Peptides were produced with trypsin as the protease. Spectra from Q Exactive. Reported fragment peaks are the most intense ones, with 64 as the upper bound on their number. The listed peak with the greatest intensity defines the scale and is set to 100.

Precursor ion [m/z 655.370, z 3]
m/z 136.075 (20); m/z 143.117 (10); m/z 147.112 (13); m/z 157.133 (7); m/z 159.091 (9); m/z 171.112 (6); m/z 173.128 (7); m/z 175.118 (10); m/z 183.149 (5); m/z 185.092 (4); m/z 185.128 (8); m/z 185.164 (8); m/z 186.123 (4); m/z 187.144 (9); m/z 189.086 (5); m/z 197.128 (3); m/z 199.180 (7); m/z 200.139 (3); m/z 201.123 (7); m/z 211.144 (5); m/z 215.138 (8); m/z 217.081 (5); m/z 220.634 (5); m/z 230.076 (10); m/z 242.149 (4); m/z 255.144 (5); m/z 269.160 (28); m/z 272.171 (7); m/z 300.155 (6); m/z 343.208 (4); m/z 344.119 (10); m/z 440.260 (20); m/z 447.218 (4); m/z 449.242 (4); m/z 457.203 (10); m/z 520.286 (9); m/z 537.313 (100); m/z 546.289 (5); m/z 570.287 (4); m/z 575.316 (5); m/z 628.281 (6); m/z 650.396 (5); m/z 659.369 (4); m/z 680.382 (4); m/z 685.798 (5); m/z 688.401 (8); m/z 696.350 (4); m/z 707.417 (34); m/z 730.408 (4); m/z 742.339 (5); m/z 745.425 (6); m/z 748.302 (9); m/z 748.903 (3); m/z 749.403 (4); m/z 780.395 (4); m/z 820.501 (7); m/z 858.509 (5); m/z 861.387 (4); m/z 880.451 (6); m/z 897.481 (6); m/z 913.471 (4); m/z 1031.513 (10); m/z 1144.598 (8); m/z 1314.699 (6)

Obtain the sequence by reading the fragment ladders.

With m/z 655.370 and charge 3+, the precursor has a neutral mass of 1963.088 Da.

y series, reading in from the C-terminus, initial value water plus a proton (19.018):
y1 175.118: +156.100 = R
y2 272.171: +97.053 = P
y3 343.208: +71.037 = A
y4 440.260: +97.052 = P
y5 537.313: +97.053 = P
y6 650.396: +113.083 = L/I
y7 707.417: +57.021 = G
y8 820.501: +113.084 = L/I
Last y ion to MH+: 1143.59 = a gap, left open

The b ladder begins at 1.007 (a proton) and is read from the N-terminus:
b2 230.076: +229.069 = a gap that fits D + N (order open)
b3 344.119: +114.043 = N
b4 457.203: +113.084 = L/I
b5 570.287: +113.084 = L/I
b(n) 1031.513: +461.226 = a gap, left open
b(n) 1144.598: +113.085 = L/I
b(n) 1314.699: +170.101 = a gap that fits A + V, or G + L/I (order open)

Reading, N- to C-terminus: [gap 229.069]NLL[gap 461.226]LLGLPPAPR (unresolved stretches are given as masses). Each L may be isoleucine.

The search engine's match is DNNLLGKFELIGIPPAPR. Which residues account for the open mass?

DN weighs 229.070, for the gap of 229.069.
GKFE weighs 461.227, for the gap of 461.226.
The whole peptide comes to 1963.089 Da, against 1963.088 measured.

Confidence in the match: 0.99
Fragment matches: y(1) +R 175.12, y(2) +P 272.17, y(3) +A 343.21, y(4) +P 440.26, y(4)++ 220.63, y(5) +P 537.31, y(5)++ 269.16, y(6) +I 650.40, y(7) +G 707.42, y(8) +I 820.50, b(2) +DN 230.08, b(3) +N 344.12, b(4) +L 457.20, b(5) +L 570.29, b(9) 1031.51, b(10) +L 1144.60, b(12) +IG 1314.70, y(2)-NH3 255.14, y(5)-NH3 520.29, internal LG-CO 143.12, internal LG 171.11, internal IP-CO 183.15, internal GK 186.12, internal IP 211.14